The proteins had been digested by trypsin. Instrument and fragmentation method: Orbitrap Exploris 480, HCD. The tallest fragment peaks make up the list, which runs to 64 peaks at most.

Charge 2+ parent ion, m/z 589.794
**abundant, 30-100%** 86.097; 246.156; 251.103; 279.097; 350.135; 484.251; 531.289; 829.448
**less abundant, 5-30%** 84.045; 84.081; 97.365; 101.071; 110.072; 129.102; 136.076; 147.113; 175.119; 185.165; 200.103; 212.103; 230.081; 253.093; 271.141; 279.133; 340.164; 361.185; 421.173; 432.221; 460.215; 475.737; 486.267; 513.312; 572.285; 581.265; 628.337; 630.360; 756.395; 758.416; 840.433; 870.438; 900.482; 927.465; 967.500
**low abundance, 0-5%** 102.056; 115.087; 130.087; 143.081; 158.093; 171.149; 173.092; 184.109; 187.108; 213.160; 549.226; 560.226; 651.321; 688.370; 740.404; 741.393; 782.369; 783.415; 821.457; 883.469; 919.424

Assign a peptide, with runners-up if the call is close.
{"DYAAQVVAN(+0.98)AR": 0.99}

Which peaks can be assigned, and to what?
84.045 (Q-NH3 immonium), 101.071 (Q immonium), 115.087 (int AA-CO), 136.076 (Y immonium), 143.081 (int AA), 158.093 (y1-NH3), 175.119 (y1), 200.103 (int AQ), 246.156 (y2), 251.103 (a2), 271.141 (int AAQ), 279.097 (b2), 350.135 (b3), 361.185 (y3), 421.173 (b4), 432.221 (y4), 531.289 (y5), 549.226 (b5), 630.360 (y6), 741.393 (y7-NH3), 758.416 (y7), 829.448 (y8), 883.469 (y9-NH3), 900.482 (y9)

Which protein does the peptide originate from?
Serine hydroxymethyltransferase (glyA, A1B0I7), residues 288 to 298.

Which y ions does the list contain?
y1, y2, y3, y4, y5, y6, y7, y8 and y9.